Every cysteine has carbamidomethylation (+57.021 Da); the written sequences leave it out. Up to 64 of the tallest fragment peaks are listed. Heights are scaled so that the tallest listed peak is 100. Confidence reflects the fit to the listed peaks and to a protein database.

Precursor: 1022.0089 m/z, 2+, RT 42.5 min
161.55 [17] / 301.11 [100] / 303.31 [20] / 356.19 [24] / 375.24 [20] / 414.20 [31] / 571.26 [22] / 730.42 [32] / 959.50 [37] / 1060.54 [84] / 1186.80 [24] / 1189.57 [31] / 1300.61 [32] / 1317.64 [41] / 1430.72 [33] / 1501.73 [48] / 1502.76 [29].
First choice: DANIQALQETGGDVNAAISR, probability 99%
Molecular formula: C83H139N27O33
Calculated monoisotopic mass: 2042.0029 Da
Error: +0.2 ppm
Cleavages seen: 9 of 19
Protein match: Ubiquitin family protein (TGGT1_223680, S7UWA0)
Protein positions: 372-391
Order not shown by the fragments: D1-N3, Q5-A6, G11-D13, V14-A17, I18-R20
Peak assignments: y3 = 375.24 | y7 = 730.42 | y10 = 959.50 | y11 = 1060.54 | y12 = 1189.57 | y13 = 1317.64 | y14 = 1430.72 | b3 = 301.11 | b4 = 414.20 | y13-NH3 = 1300.61 | int(NIQ) = 356.19

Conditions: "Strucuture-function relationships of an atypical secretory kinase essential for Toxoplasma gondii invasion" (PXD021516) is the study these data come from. Sample species: Toxoplasma gondii GT1. Protein digestion was performed with trypsin. The mass spectrometer was Q Exactive Plus.